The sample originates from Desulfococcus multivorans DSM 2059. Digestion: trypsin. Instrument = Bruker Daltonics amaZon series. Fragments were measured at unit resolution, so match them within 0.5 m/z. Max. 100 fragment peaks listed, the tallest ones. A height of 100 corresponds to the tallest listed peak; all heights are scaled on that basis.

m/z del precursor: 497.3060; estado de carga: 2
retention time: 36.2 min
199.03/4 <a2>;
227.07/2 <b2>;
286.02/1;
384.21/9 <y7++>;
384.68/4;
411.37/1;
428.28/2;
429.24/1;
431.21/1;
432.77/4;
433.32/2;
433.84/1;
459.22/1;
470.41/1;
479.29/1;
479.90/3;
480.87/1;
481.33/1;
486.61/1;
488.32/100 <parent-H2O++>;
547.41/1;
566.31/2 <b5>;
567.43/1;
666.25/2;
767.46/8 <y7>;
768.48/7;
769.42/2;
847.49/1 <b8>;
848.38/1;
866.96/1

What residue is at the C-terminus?
Lysine, written K.

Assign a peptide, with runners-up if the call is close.
1. LITTHPIAK (prob. 99%)

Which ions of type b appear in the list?
b2, b5 and b8.

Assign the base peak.
The peak at m/z 488.32 comes from parent-H2O++, that is, the whole peptide after loss of water.

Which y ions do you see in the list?
y7.

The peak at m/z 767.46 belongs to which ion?
You are looking at y7 at m/z 767.46, which corresponds to the last 7 residues (TTHPIAK), charge 1+.